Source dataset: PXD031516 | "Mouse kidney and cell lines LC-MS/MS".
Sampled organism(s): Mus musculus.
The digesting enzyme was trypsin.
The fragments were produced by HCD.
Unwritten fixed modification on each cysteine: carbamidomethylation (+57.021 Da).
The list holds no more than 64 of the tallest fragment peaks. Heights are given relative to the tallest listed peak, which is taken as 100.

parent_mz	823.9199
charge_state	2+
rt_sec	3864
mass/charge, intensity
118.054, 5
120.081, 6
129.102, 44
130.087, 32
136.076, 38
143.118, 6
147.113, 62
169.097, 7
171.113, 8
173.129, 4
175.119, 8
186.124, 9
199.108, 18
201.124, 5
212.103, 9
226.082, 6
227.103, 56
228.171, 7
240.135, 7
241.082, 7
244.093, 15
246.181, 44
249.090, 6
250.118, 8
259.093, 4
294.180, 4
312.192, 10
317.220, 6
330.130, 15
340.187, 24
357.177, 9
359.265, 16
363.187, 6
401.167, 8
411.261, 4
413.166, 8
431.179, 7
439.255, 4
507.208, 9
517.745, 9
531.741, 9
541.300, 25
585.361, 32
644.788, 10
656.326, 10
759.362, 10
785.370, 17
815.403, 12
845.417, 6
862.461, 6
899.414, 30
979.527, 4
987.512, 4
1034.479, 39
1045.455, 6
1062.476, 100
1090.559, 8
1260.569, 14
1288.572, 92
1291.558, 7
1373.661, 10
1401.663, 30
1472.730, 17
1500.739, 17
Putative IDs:
  RGQAGWEGGYPEIVK (very high)
Intensity explained: 75%
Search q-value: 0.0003
Taxon: Mus musculus
Neutral mass: 1645.825 Da
Assignments: 1062.48 is b_10, 1288.57 is b_12, 147.11 is y_1, 227.10 is internal-PE, 129.10 is y_1-H2O, 246.18 is y_2, 1034.48 is a_10, 136.08 is imm(Y), 130.09 is y_1-NH3, 585.36 is y_5, 899.41 is b_9, 1401.66 is b_13, 340.19 is internal-PEI, 199.11 is internal-PE-CO, 1472.73 is y_14-H2O, 785.37 is b_7, 359.27 is y_3, 244.09 is internal-EGG, 1260.57 is a_12, 815.40 is p-NH3 2+, 656.33 is b_6, 644.79 is b_12 2+, 1373.66 is a_13, 531.74 is b_10 2+, 228.17 is y_2-H2O, 226.08 is internal-EGG-H2O, 1045.46 is b_10-NH3, 862.46 is y_8, 439.26 is internal-PEIV